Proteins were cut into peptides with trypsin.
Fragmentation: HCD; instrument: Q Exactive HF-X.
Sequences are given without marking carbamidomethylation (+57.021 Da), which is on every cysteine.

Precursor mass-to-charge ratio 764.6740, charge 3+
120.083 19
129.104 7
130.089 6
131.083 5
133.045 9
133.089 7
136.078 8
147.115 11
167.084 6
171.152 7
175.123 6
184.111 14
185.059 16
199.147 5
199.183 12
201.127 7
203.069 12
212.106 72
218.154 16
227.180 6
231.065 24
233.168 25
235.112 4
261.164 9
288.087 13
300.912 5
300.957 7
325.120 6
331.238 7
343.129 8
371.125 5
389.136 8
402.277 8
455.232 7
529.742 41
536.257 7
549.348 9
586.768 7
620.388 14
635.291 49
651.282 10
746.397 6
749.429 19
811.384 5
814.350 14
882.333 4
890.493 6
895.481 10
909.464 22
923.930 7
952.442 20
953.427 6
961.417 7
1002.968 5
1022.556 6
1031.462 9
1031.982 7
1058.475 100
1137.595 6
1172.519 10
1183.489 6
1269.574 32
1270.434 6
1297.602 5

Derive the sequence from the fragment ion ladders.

The precursor at m/z 764.6740, charge 3+, has a neutral mass of 2291.000 Da.

The y ions, taken from the C-terminus, build up from water plus a proton (19.018):
y1 147.115: +128.097 = K
y2 218.154: +71.039 = A
y3 331.238: +113.084 = L/I
y4 402.277: +71.039 = A
y5 549.348: +147.071 = F
y6 620.388: +71.040 = A
y7 749.429: +129.041 = E
y8 909.464: +160.035 = C(+57.02)
y9 1022.556: +113.092 = L/I
y11 1297.602: +275.046 = a gap consistent with C(+57.02) + D
Remainder from the last y ion to MH+: 994.41 = an unresolved gap

b ions, from the N-terminus, starting at a proton (1.007):
b2 231.065: +230.058 = tentatively D + D
b3 288.087: +57.022 = G
b4 389.136: +101.049 = T

The complement of y 1297.602 lies 606.28 from b 389.136: an unresolved gap

What the steps support is [230.058 Da]GT[606.28 Da][275.046 Da]LCEAFALAK; they leave the rest open. Read L as L or I.

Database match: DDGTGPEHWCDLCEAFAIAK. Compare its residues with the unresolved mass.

230.058: DD, 230.054 by calculation
606.28: GPEHW, 606.255 by calculation
275.046: C[+57.0215]D, 275.058 by calculation
Whole peptide: calculated 2290.962 Da, measured 2291.000.

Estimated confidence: near certain
Peak annotations: 147.115 [y1+]; 218.154 [y2+]; 331.238 [y3+]; 402.277 [y4+]; 549.348 [y5+]; 620.388 [y6+]; 749.429 [y7+]; 909.464 [y8+]; 455.232 [y8++]; 1022.556 [y9+]; 1297.602 [y11+]; 923.930 [y15++]; 952.442 [y16++]; 1002.968 [y17++]; 231.065 [b2+]; 288.087 [b3+]; 389.136 [b4+]; 129.104 [y1-H2O+]; 130.089 [y1-NH3+]; 201.127 [y2-NH3+]; 371.125 [b4-H2O+]; 203.069 [a2+]; 120.083 [imm. F]; 133.045 [imm. C(cam)]
Probably mixed in: FLPNPFYDETMR (2+, m/z 765.37): 175.123 [y1+]; 261.164 [b2+]; 536.257 [y4+]; 651.282 [y5+]; 814.350 [y6+]; 961.417 [y7+]; 1058.475 [y8+]; 1172.519 [y9+]; 1269.574 [y10+]